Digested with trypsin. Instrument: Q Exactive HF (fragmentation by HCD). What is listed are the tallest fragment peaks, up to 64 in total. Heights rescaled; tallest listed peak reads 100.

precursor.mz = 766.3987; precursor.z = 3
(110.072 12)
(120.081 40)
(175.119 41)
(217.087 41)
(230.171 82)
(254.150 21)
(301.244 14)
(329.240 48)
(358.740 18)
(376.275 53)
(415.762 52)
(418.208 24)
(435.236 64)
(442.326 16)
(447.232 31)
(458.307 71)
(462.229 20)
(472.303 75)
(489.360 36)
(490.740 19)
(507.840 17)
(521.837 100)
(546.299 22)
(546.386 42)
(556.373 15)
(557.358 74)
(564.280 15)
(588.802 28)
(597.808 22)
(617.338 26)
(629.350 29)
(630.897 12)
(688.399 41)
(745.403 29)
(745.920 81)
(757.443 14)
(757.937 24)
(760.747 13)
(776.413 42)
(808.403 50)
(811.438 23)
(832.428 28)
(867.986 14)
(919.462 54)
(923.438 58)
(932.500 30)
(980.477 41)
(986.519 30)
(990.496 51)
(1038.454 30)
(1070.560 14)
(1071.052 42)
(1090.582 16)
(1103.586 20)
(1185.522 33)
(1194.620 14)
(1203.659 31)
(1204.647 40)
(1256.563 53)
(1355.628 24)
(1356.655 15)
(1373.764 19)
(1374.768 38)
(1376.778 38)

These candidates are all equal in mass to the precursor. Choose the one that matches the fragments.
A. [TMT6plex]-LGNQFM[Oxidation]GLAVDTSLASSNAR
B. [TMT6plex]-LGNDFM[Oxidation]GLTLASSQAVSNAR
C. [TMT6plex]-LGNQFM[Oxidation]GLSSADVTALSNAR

B; [TMT6plex]-LGNDFM[Oxidation]GLTLASSQAVSNAR.

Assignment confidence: near certain
Assigned peaks:
  120.081 imm(F)
  175.119 y1
  230.171 whole tag
  447.232 y4
  546.299 y5
  617.338 y6
  629.350 b4
  745.403 y7
  776.413 b5
  832.428 y8
  919.462 y9
  923.438 b6
  980.477 b7
  990.496 y10
  1103.586 y11
  1194.620 b9
  1204.647 y12
Apparently also in the isolation window: [TMT6plex]-K[TMT6plex]ENIVAFDDMIEPYR, charge 3, m/z 766.75; its peaks: y3 435.236, y4 564.280, y6 808.403, y8 1038.454, y9 1185.522, y10 1256.563, y11 1355.628